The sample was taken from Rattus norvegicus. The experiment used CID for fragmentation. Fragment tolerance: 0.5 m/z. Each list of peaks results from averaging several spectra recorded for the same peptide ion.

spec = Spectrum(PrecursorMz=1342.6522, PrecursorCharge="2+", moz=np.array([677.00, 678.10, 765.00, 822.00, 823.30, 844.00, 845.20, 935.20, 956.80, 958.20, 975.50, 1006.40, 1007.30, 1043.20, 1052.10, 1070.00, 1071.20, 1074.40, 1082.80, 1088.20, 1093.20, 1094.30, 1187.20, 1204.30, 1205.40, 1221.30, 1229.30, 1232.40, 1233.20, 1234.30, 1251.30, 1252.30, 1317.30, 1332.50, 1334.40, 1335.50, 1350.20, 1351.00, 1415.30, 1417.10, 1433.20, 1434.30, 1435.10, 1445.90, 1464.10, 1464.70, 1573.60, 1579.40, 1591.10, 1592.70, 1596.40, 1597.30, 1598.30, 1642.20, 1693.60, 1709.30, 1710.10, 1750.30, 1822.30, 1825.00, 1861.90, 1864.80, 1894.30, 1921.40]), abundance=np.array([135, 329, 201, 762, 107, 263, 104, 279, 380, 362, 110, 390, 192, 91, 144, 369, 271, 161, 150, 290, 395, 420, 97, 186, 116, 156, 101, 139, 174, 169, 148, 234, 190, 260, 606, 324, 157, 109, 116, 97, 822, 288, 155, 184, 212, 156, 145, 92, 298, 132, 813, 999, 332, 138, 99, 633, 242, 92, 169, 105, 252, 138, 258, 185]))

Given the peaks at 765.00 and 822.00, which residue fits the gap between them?
They sit 57.00 apart, and that matches glycine (G) (residue mass 57.02).

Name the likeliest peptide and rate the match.
EC(+57.02)DGLTDALLYVIQSALGSSEIDSK (0.99)

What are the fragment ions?
- 678.10: y6
- 765.00: y7
- 822.00: y8
- 844.00: b8-H2O
- 935.20: y9
- 1006.40: y10
- 1007.30: y10 iso1
- 1088.20: b10
- 1093.20: y11
- 1204.30: y12-NH3
- 1205.40: y12-NH3 iso1
- 1221.30: y12
- 1233.20: b11-H2O
- 1234.30: b11-H2O iso1
- 1251.30: b11
- 1332.50: b12-H2O
- 1334.40: y13
- 1335.50: y13 iso1
- 1350.20: b12
- 1351.00: b12 iso1
- 1573.60: b14-H2O
- 1596.40: y15
- 1597.30: y15 iso1

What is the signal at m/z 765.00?
The ion at m/z 765.00 is y7, corresponding to the last 7 residues (SSEIDSK), charge 1+.

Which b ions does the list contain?
b10, b11 and b12.

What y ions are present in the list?
y6, y7, y8, y9, y10, y11, y12, y13 and y15.

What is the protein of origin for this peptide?
Catenin delta-2 (Ctnnd2, O35116), residues 173 to 197.